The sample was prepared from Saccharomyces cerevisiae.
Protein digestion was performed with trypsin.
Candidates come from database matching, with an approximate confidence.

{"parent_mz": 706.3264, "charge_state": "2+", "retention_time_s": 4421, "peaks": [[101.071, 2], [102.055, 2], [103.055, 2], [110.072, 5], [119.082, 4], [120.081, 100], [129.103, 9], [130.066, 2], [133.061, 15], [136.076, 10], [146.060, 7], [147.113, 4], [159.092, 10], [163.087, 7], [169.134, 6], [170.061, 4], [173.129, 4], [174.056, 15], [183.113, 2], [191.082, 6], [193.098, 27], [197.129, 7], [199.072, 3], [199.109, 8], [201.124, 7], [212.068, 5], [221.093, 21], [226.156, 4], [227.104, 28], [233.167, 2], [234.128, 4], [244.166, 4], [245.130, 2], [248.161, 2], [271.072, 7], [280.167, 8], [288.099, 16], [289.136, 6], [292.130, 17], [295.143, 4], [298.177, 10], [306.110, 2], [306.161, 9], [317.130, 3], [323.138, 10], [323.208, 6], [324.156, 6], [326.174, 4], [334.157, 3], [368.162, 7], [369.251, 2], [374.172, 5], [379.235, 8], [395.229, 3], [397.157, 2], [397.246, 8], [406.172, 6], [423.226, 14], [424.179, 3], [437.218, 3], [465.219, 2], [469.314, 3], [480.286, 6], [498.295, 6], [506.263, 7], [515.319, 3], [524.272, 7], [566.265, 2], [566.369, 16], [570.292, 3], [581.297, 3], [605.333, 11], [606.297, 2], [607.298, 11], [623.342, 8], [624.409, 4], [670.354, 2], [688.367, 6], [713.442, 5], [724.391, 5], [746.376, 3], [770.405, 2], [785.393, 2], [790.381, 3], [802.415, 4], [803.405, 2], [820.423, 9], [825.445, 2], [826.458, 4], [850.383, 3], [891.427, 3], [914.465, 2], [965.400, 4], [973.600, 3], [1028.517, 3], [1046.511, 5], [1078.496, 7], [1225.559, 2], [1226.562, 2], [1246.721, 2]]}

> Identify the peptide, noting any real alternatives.
WFLDNEPLC(mmts)TK (99%)

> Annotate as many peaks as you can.
- 120.081: Imm-F
- 607.298: y5
- 159.092: Imm-W
- 306.161: a2
- 129.103: y1-H2O
- 1078.496: y9
- 147.113: y1
- 295.143: y5-H2O^2+
- 334.157: b2
- 850.383: y7
- 1226.562: y10 13C
- 102.055: Imm-E
- 1225.559: y10
- 248.161: y2
- 397.157: y3